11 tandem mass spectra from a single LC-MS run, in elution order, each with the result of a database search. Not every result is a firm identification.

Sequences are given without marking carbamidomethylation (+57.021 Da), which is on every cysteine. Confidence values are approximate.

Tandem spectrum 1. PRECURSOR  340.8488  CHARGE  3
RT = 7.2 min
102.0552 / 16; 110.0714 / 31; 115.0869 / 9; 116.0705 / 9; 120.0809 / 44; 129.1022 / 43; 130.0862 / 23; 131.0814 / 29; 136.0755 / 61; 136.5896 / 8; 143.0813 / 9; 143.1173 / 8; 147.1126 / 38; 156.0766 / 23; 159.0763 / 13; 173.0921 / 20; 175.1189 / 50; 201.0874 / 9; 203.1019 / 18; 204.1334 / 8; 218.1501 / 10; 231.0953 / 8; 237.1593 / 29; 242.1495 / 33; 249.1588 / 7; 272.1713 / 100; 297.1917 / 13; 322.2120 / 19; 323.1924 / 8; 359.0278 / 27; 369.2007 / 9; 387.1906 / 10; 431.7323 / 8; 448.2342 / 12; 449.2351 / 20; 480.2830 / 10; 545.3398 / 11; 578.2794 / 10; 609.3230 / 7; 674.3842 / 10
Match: SASTEEIKR
Match confidence: 0.90
Intensity explained: 17%
Fragment assignments: imm E = 102.06, a2 = 131.08, b2 = 159.08, y1 = 175.12, y7++ = 431.73, y4 = 545.34, y5 = 674.38

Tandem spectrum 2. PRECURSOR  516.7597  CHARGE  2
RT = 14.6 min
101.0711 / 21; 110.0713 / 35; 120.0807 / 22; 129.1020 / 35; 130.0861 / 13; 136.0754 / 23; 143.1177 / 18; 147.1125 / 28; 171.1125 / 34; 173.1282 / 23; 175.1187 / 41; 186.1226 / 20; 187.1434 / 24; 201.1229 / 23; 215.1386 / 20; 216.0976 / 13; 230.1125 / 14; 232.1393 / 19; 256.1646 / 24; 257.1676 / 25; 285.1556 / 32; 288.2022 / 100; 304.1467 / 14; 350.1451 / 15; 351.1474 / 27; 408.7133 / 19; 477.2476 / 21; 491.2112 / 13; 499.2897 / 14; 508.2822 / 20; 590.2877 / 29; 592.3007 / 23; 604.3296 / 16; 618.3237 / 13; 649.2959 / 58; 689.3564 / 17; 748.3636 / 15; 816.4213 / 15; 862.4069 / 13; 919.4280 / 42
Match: IGNVGDCGLK
Match confidence: 0.99
Intensity explained: 31%
Fragment assignments: y1-H2O = 129.10, y1-NH3 = 130.09, a2 = 143.12, y1 = 147.11, b2 = 171.11, b3 = 285.16, y4 = 477.25, y6 = 649.30, y7 = 748.36, y8 = 862.41, y9 = 919.43

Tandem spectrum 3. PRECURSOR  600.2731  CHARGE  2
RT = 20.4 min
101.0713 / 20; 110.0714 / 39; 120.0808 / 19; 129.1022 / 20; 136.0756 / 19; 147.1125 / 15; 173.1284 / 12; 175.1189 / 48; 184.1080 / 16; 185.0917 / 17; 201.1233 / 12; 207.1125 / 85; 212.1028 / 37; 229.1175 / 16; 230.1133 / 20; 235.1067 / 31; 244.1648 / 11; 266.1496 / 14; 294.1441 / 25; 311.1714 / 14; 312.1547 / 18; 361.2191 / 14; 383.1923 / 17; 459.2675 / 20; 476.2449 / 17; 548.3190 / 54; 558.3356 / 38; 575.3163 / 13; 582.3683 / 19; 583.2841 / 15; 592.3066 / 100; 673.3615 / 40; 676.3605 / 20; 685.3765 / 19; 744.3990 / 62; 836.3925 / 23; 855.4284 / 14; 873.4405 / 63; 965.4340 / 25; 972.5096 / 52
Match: SFECTVDSVR
Match confidence: 0.99
Intensity explained: 26%
Fragment assignments: imm F = 120.08, y1 = 175.12, a2 = 207.11, b2 = 235.11, y3 = 361.22, y4 = 476.24, y5 = 575.32, y6 = 676.36, y7 = 836.39, y8 = 965.43

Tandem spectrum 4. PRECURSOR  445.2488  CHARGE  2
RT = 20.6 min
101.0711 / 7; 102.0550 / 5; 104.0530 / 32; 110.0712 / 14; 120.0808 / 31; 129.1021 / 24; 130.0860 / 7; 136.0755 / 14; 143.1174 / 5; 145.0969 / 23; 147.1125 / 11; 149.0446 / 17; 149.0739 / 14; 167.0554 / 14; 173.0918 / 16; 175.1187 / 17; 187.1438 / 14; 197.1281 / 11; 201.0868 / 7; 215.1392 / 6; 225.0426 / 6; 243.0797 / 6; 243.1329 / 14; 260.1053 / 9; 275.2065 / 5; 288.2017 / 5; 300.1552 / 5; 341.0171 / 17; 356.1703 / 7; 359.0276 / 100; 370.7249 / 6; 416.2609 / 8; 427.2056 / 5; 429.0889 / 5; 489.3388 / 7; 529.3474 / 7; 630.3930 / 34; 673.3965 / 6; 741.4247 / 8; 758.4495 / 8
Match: MQTLQLR
Match confidence: 0.99
Intensity explained: 27%
Fragment assignments: imm Q = 101.07, imm M = 104.05, y1 = 175.12, b2-NH3 = 243.08, b2 = 260.11, y2 = 288.20, y6-H2O++ = 370.72, y3 = 416.26, y4 = 529.35, y5 = 630.39, y6-NH3 = 741.42, y6 = 758.45

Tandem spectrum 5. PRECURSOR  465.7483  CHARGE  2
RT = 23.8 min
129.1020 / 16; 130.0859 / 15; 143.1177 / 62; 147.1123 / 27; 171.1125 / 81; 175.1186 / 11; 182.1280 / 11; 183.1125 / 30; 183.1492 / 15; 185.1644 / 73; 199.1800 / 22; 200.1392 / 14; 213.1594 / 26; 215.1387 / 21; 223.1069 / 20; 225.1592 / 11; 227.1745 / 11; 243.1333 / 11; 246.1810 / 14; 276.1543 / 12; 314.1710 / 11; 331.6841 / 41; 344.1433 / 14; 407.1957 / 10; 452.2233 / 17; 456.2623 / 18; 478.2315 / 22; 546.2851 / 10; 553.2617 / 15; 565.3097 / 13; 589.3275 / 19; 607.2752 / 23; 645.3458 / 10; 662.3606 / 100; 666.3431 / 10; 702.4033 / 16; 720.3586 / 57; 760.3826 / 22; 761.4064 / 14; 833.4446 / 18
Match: GIDVEEIR
Match confidence: 0.98
Intensity explained: 21%
Fragment assignments: a2 = 143.12, b2 = 171.11, y1 = 175.12, int. DVE = 344.14, y4 = 546.29, y6 = 760.38

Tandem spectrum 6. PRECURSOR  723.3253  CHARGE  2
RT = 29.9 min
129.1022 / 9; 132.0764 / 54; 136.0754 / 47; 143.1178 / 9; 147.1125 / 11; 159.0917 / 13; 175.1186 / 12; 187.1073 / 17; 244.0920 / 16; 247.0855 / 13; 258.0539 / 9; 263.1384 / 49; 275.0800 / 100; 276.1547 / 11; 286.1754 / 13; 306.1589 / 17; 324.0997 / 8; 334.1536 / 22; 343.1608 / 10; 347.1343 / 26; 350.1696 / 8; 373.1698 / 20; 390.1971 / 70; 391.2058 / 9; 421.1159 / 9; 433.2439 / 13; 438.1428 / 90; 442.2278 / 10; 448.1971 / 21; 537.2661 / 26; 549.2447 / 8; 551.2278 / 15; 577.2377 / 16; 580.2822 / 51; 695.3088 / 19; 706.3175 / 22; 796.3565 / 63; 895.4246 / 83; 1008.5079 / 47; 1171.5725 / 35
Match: NCYIVTDGFSGGR
Match confidence: 0.99
Intensity explained: 57%
Fragment assignments: imm Y = 136.08, y1 = 175.12, a2 = 247.09, b2-NH3 = 258.05, b2 = 275.08, int. CY = 324.10, int. VTDG = 373.17, b3-NH3 = 421.12, b3 = 438.14, b4 = 551.23, y6 = 580.28, y7 = 695.31, y8 = 796.36, y9 = 895.42, y10 = 1008.51, y11 = 1171.57

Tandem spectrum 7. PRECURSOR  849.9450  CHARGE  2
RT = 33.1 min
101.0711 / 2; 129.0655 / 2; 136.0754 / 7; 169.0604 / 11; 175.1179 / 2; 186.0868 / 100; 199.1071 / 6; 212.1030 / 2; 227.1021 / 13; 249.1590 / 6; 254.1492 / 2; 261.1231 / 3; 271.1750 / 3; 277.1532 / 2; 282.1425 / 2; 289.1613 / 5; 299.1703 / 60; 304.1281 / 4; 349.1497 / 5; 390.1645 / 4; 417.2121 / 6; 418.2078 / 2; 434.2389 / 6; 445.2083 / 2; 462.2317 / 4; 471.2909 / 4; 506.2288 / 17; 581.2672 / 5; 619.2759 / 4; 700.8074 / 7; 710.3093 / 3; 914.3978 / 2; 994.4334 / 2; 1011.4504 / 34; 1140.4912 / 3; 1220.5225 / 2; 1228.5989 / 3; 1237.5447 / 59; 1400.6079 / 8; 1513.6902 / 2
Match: RVEPYVTYGYPNLK
Match confidence: 0.60
Fragment assignments: imm Y = 136.08, y4 = 471.29, b10 = 1228.60
Likely also present: GQIYPEPGFEYENR/2 at m/z 849.89, with y1 = 175.12, b2 = 186.09, y2 = 289.16, b3 = 299.17, y3 = 418.21, b4 = 462.23, y4 = 581.27, y5 = 710.31, y7 = 914.40, y8 = 1011.45, y9 = 1140.49, y10 = 1237.54, y11 = 1400.61, y12 = 1513.69

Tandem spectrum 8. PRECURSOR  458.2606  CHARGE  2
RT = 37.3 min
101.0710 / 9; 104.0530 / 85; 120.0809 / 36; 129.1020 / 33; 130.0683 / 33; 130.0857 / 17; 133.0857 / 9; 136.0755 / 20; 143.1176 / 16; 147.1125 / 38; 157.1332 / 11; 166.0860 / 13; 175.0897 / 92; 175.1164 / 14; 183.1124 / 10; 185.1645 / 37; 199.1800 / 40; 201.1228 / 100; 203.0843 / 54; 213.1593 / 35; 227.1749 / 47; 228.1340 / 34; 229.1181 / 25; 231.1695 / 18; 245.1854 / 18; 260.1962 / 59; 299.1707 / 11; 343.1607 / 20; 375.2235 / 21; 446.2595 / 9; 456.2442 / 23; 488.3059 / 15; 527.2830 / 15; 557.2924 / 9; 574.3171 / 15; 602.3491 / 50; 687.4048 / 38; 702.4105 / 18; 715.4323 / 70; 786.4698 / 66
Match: DLLQDALK
Match confidence: 0.98
Intensity explained: 27%
Fragment assignments: imm Q = 101.07, y1-H2O = 129.10, y1-NH3 = 130.09, y1 = 147.11, a2 = 201.12, b2 = 229.12, y2 = 260.20, y4 = 446.26, y5-NH3 = 557.29, y5 = 574.32, y6 = 687.40

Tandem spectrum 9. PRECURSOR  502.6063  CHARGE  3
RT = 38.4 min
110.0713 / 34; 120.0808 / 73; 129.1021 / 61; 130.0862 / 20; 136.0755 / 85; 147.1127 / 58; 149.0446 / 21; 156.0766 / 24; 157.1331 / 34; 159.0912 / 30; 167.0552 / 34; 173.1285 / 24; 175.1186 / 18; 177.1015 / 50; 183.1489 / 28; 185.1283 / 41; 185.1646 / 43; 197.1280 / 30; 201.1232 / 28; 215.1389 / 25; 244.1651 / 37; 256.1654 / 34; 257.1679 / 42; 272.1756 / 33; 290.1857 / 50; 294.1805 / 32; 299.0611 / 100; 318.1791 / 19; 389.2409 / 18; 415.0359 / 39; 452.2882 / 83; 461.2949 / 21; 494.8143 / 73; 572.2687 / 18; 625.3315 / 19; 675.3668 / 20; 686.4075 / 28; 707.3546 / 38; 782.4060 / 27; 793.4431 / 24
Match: DGKPVQVPIYDFK
Match confidence: 0.90
Intensity explained: 26%
Fragment assignments: imm F = 120.08, y1-H2O = 129.10, y1-NH3 = 130.09, imm Y = 136.08, y1 = 147.11, y2 = 294.18, y4 = 572.27, b6 = 625.33, y6 = 782.41

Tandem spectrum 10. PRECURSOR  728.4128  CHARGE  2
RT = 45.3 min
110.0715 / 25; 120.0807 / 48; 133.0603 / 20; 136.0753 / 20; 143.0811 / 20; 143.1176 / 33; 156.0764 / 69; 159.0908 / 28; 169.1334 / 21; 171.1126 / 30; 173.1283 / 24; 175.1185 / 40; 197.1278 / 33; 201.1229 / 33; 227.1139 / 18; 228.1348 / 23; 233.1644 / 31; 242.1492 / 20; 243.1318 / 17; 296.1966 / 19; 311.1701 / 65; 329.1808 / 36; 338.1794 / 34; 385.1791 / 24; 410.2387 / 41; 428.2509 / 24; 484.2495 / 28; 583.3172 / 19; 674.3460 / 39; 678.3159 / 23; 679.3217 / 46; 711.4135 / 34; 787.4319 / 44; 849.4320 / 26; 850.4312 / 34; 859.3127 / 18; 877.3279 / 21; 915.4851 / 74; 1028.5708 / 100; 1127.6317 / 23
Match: AGVTVIQIDEAALR
Match confidence: 0.99
Intensity explained: 38%
Fragment assignments: y1 = 175.12, b3 = 228.13, b4-H2O = 311.17, b4 = 329.18, b5-H2O = 410.24, b5 = 428.25, y6 = 674.35, y7 = 787.43, y8 = 915.49, y9 = 1028.57, y10 = 1127.63

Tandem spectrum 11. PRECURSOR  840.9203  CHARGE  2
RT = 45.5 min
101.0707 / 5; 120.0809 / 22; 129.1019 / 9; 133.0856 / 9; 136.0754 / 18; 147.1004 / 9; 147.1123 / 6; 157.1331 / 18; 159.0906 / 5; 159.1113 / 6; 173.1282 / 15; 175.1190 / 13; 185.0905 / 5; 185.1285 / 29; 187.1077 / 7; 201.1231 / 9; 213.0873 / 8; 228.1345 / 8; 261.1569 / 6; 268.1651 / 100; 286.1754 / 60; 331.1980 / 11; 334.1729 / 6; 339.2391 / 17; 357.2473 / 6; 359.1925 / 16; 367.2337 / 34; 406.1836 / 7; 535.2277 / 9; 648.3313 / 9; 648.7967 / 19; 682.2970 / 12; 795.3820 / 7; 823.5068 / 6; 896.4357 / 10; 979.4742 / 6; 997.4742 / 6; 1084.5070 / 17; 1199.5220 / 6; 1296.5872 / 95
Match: ALTVPDSTTLFEACR
Match confidence: 0.99
Intensity explained: 75%
Fragment assignments: imm F = 120.08, a2 = 157.13, int. TV-CO = 173.13, y1 = 175.12, int. PD-CO = 185.09, b2 = 185.13, int. TV = 201.12, int. PD = 213.09, int. LF = 261.16, b3-H2O = 268.17, b3 = 286.18, b4-H2O = 367.23, y3 = 406.18, y4 = 535.23, y11++ = 648.80, y5 = 682.30, y6 = 795.38, y7 = 896.44, y8 = 997.47, y9 = 1084.51, y11 = 1296.59

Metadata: The sample is from Arabidopsis thaliana. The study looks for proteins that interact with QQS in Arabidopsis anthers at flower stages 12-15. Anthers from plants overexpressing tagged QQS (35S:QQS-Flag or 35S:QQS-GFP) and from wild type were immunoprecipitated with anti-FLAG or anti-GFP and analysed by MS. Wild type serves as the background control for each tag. The sample: material: anthers; time: flower stage 12-15; genotype: QQS overexpression (35S:QQS-GFP); extract: anti-GFP immunoprecipitation. Digestion enzyme: trypsin. Fragmentation: HCD; instrument: LTQ.